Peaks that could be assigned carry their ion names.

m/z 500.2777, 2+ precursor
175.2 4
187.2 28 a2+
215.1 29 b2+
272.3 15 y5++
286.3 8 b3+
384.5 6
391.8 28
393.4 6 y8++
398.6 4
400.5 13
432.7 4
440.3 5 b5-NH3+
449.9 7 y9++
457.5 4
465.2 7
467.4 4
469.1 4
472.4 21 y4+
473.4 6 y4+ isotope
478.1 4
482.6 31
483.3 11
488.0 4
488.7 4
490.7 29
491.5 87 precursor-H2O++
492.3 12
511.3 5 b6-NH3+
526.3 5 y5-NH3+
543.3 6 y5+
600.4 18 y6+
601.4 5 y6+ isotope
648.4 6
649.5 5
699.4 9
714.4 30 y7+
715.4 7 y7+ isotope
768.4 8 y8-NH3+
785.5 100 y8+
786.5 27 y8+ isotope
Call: TLANGAPVEK [0.99]
Formula: C43H74N12O15; Calculated mass: 998.5397 Da; Precursor mass error: +1.2 ppm; Explained intensity: 69%; Bonds covered: 6 of 9

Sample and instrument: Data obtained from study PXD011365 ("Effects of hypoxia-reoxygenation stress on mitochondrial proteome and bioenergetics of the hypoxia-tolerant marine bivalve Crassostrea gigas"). The sample derives from Magallana gigas. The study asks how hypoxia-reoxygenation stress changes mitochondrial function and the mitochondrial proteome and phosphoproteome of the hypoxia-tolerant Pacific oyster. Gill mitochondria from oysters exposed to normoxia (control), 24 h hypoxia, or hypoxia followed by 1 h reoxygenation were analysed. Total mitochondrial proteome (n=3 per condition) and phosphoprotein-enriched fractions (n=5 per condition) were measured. Experimental condition: material: gill mitochondria; extract: phosphoprotein-enriched mitochondrial proteins. For digestion, trypsin was used. Fragments were measured at unit resolution, so match them within 0.5 m/z.